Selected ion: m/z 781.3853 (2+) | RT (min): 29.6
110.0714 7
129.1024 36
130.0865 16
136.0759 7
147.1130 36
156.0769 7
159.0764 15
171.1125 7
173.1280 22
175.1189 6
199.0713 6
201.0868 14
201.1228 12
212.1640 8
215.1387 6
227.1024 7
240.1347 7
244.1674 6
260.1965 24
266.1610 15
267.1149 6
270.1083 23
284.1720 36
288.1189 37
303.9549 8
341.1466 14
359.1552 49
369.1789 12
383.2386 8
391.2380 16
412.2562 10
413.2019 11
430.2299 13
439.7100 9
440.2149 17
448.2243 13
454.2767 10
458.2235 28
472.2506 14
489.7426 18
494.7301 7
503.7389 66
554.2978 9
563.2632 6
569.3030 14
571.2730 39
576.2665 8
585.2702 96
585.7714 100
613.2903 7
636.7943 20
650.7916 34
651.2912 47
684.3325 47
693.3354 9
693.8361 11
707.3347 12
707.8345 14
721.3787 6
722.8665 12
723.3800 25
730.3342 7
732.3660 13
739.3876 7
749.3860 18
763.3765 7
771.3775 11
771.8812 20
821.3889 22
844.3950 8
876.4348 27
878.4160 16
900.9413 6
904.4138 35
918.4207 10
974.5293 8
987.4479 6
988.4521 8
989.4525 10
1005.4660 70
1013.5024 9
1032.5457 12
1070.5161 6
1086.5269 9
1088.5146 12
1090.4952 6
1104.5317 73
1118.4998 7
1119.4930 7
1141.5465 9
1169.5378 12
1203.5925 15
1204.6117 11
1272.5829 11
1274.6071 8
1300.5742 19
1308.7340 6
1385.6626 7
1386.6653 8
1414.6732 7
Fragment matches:
  147.1130 y1 +K
  284.1720 y2 +H
  383.2386 y3 +V
  454.2767 y4 +A
  569.3030 y5 +D
  732.3660 y6 +Y
  904.4138 y8 +GD
  1005.4660 y9 +T
  1104.5317 y10 +V
  1203.5925 y11 +V
  159.0764 b2 +AS
  288.1189 b3 +E
  359.1552 b4 +A
  458.2235 b5 +V
  129.1024 y1-H2O
  130.0865 y1-NH3
  266.1610 y2-H2O
  987.4479 y9-H2O
  1086.5269 y10-H2O
  1385.6626 y13-H2O
  693.3354 y13-H2O++
  693.8361 y13-NH3++
  270.1083 b3-H2O
  341.1466 b4-H2O
  440.2149 b5-H2O
  430.2299 a5
  110.0714 immonium H
  136.0759 immonium Y
  1386.6653 y13-H2O 13C
First choice: ASEAVVTGDYDAVHK
Match confidence: 0.90
Chemical formula: C67H104N18O25
Explained intensity: 36%
Bonds covered: 12 of 14
Species: Mus musculus
Residues the ladder does not order: A1-S2, G8-D9

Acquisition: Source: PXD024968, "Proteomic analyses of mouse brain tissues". Sample species: Mus musculus. Enzyme used for proteolysis: trypsin. The measurements used Q Exactive HF as the mass spectrometer and HCD for fragmentation.